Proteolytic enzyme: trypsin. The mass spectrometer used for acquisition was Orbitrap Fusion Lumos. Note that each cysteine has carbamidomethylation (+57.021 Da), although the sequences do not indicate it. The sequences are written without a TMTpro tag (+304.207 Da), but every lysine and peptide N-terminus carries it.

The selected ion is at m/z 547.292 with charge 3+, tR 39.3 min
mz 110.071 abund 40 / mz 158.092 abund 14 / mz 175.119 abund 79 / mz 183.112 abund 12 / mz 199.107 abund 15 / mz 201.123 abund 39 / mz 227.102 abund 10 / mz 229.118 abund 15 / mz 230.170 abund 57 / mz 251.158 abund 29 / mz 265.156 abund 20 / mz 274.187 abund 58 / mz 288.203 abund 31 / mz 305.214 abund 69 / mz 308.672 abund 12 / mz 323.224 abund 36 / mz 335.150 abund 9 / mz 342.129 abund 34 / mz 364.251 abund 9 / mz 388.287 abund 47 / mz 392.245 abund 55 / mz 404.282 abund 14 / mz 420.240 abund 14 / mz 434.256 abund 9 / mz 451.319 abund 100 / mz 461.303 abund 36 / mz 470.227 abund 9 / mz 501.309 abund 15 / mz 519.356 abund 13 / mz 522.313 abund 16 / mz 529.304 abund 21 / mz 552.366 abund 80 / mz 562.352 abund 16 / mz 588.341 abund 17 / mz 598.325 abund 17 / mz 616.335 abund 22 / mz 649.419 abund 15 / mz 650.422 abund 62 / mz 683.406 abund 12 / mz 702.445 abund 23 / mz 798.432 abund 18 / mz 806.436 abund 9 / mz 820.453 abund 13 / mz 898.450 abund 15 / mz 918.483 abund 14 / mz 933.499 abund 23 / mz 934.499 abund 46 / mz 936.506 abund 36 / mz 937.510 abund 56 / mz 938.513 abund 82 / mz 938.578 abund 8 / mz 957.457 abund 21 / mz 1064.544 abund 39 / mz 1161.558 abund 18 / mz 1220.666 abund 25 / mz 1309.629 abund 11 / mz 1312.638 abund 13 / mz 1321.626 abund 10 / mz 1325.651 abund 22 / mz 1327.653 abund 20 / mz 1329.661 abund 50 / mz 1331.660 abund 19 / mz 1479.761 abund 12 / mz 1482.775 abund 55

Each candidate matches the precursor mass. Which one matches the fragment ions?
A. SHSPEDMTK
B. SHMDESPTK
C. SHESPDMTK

SHSPEDMTK, listed as A.

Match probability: 0.99
Fragment assignments: 110.071: imm. H, 265.156: b2++, 305.214: tag ion, 308.672: b3++, 342.129: int(PED), 364.251: a1, 392.245: b1, 451.319: y1, 470.227: b6-H2O++, 501.309: a2, 529.304: b2, 552.366: y2, 588.341: a3, 598.325: b3-H2O, 616.335: b3, 683.406: y3, 798.432: y4, 957.457: b6